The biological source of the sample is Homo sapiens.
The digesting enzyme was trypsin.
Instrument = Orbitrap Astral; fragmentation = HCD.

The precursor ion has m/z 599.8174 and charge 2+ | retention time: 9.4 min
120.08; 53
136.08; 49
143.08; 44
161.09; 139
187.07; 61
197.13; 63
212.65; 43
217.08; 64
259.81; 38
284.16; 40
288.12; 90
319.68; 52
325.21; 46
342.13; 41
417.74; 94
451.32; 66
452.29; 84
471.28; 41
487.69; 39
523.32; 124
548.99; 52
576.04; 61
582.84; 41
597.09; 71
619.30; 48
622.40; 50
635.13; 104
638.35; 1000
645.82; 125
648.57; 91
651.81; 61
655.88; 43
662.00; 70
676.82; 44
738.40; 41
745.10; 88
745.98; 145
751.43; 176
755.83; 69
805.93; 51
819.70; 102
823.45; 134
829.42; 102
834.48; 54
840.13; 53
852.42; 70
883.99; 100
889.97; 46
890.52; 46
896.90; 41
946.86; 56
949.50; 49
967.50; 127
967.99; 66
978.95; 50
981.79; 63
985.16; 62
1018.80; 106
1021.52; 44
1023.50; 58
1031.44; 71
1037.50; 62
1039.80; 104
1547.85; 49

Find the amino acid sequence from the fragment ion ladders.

Neutral mass 1197.620 Da (precursor m/z 599.8174, 2+).

Here is the b series, read from the N-terminus and starting from a proton (1.007):
b1 452.29: +451.28 = F with the terminal +304.21
b2 523.32: +71.03 = A
b3 638.35: +115.03 = D
b4 751.43: +113.08 = L/I
b6 967.50: +216.07 = a gap (could be D + T, or E + S, in either order)
Interval from the last b ion to the full peptide (MH+ less H2O): 213.12 = a gap (could be G + R, or N + V, in either order)

Result: [TMTpro]-FADL(216.07 Da)(213.12 Da), incomplete where a mass is shown. Mass does not tell L from I, so L stands for either.

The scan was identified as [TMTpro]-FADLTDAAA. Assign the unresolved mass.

TD weighs 216.075, for the gap of 216.07.
AAA weighs 213.111, for the gap of 213.12.
The peptide's calculated mass is 1197.620 Da.

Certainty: very strong, 99%
Labelled peaks: b3 (638.35); b4 (751.43); y2 (161.09); b6 (967.50); b2 (523.32); int. TDA (288.12); b1 (452.29); b5-H2O (834.48); F immonium (120.08); b6-H2O (949.50); y2-H2O (143.08)